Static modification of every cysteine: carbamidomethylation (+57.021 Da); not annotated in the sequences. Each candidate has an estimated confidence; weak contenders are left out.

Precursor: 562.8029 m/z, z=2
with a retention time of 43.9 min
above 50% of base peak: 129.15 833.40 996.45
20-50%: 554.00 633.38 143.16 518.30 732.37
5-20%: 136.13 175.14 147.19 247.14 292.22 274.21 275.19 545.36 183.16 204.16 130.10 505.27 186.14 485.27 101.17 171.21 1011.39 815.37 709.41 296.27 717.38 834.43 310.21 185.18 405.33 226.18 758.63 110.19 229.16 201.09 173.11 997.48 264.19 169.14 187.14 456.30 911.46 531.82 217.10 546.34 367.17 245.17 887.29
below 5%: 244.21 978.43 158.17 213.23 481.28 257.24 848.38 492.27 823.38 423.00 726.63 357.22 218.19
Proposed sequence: KYTVDLTER [almost certain]
Chemical formula: C49H81N13O17
Theoretical neutral mass: 1123.5873 Da
Precursor error: +3.5 ppm
Bond coverage: 7 of 8
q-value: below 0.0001
Measured neutral mass: 1123.591 Da
Labelled peaks: 101.17 [a1]; 136.13 [Imm-Y]; 158.17 [y1-NH3]; 175.14 [y1]; 264.19 [a2]; 274.21 [b2-H2O]; 292.22 [b2]; 405.33 [y3]; 492.27 [b4]; 518.30 [y4]; 554.00 [p-H2O^2+]; 633.38 [y5]; 732.37 [y6]; 815.37 [y7-H2O]; 833.40 [y7]; 834.43 [y7 M+1]; 978.43 [y8-H2O]; 996.45 [y8]; 997.48 [y8 M+1]

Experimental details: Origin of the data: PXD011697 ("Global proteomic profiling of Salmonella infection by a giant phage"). The sample is from Salmonella phage SPN3US. Experimental condition: material: cells; medium: M9CA medium with glucose. enzyme=trypsin. Measured on Orbitrap Fusion Lumos. Low-resolution MS/MS; allow 0.5 m/z on fragment masses.